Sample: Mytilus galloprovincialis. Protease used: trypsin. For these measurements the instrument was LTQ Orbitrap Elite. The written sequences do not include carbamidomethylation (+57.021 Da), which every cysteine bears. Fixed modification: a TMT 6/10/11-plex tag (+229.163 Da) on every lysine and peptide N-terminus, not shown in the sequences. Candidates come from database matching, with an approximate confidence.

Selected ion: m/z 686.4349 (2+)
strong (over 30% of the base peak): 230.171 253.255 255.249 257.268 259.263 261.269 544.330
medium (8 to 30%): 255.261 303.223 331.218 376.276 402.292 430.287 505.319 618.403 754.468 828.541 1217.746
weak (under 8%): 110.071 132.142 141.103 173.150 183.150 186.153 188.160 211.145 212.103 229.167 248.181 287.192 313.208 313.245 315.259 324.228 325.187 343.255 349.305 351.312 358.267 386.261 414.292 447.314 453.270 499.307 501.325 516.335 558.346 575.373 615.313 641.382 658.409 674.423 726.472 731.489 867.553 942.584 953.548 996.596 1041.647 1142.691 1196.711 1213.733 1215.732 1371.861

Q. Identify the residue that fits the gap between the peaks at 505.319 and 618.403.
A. Gap 113.084: leucine or isoleucine (L/I), residue mass 113.084.

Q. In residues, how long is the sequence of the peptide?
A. It has 8 residues.

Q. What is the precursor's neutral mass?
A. The m/z less the proton mass (1.00728), all multiplied by 2, is 1370.855 Da.

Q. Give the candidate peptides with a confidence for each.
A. TVNPLIEK [near certain, 99%]

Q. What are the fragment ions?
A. 376.276 -> y1, 505.319 -> y2, 618.403 -> y3, 731.489 -> y4, 828.541 -> y5, 942.584 -> y6, 1041.647 -> y7, 331.218 -> b1, 430.287 -> b2, 544.330 -> b3, 641.382 -> b4, 754.468 -> b5, 867.553 -> b6, 996.596 -> b7, 358.267 -> y1-H2O, 303.223 -> a1, 402.292 -> a2, 516.335 -> a3, 726.472 -> a5, 1371.861 -> precursor, 324.228 -> int. PLI, 325.187 -> int. NPL, 453.270 -> int. PLIE, 230.171 -> cleaved tag

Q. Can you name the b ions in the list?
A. b1, b2, b3, b4, b5, b6 and b7.

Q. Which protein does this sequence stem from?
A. 60S ribosomal protein L7a (MGAL_10B087486, A0A8B6FKT0), residues 27 to 34.